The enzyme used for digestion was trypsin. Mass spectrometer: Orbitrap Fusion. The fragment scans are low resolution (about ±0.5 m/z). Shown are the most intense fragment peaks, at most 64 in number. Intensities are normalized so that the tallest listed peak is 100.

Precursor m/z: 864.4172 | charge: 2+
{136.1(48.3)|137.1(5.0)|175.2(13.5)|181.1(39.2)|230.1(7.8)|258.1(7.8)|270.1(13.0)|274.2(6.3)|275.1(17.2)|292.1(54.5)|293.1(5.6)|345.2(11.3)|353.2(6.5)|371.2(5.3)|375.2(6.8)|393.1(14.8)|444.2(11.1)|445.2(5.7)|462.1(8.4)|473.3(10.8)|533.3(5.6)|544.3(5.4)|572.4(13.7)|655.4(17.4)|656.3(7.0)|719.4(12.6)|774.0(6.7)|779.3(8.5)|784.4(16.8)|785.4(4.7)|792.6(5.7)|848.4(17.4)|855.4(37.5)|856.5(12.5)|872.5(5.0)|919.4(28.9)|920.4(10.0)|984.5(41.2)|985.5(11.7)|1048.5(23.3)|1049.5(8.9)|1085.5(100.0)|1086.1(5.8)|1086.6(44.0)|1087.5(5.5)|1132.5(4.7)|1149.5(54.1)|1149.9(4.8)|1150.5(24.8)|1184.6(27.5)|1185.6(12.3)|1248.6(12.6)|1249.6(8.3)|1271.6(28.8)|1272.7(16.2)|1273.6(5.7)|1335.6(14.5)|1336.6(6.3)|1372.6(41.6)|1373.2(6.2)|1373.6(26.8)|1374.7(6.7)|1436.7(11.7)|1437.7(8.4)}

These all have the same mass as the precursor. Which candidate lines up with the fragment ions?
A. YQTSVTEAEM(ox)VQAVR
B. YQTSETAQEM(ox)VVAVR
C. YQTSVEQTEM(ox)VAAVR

(A)
Compare the matched b and y ions: 15 for A, 10 for B and 9 for C.

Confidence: firm, 99%
Explained peaks: {"175.2": "y1", "274.2": "y2", "275.1": "b2-NH3", "292.1": "b2", "345.2": "y3", "375.2": "b3-H2O", "393.1": "b3", "462.1": "b4-H2O", "473.3": "y4", "572.4": "y5", "719.4": "y6", "774.0": "y14-H2O^2", "848.4": "y7", "855.4": "p-H2O^2", "919.4": "y8", "920.4": "y8+i", "1048.5": "y9", "1049.5": "y9+i", "1132.5": "y10-NH3", "1149.5": "y10", "1248.6": "y11", "1249.6": "y11+i", "1335.6": "y12", "1336.6": "y12+i", "1436.7": "y13", "1437.7": "y13+i"}